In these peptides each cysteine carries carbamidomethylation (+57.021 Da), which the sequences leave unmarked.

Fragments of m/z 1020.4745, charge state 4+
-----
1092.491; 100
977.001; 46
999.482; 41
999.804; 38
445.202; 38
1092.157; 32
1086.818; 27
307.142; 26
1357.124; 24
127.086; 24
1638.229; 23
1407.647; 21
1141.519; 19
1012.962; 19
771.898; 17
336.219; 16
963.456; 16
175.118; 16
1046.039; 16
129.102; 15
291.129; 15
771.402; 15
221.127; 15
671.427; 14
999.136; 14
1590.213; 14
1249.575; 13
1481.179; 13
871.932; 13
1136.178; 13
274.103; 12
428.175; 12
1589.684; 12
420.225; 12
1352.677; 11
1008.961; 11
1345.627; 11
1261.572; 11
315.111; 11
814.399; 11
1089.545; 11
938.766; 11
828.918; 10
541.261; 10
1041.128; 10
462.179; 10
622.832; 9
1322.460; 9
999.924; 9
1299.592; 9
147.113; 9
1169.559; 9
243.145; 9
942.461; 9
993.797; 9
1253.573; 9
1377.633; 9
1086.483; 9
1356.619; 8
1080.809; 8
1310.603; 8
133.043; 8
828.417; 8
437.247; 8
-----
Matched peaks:
- 1092.49: y29(3+)+i
- 977.00: y18(2+)
- 1092.16: y29(3+)
- 1357.12: y24(2+)+i
- 771.90: y14(2+)+i
- 336.22: y6(2+)
- 175.12: y1
- 771.40: y14(2+)
- 671.43: y6
- 871.93: y16(2+)
- 274.10: internal SDA
- 315.11: internal PGC
- 828.92: y15(2+)+i
- 462.18: internal FPGC
- 622.83: y11(2+)
- 1299.59: y23(2+)
- 942.46: b9-NH3
- 1356.62: y24(2+)
- 133.04: immonium C(cam)
- 828.42: y15(2+)
- 437.25: y8(2+)
Top hit: (+42.01)-SDAKITFPGCFTNTCCSHPLSNPAELEESDALGVRR
Assignment confidence: high, 90%
Modifications: acetylation on the N-terminus | Precursor error: +1.7 ppm | Matched intensity: 38% | Backbone bonds with an ion: 11 of 35 | Protein match: Isopentenyl-diphosphate Delta-isomerase 1 (IDI1, Q13907) | Species: Homo sapiens | Neutral mass: 4077.869 Da | Order not fixed by the main ion series: S1-F7, P8-T12, T14-H18, P19-L20, P23-E25, L26-E28, S29-D30, A31-R35

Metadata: The sample originates from Homo sapiens. Sample conditions: clinical group: histologically normal; time: fetal; material: testis; extract: basic reversed-phase peptide fractionation; method: basic reversed-phase fractionation, LTQ Orbitrap Elite; fraction: 10. Digestion protease: trypsin. Fragmentation by HCD.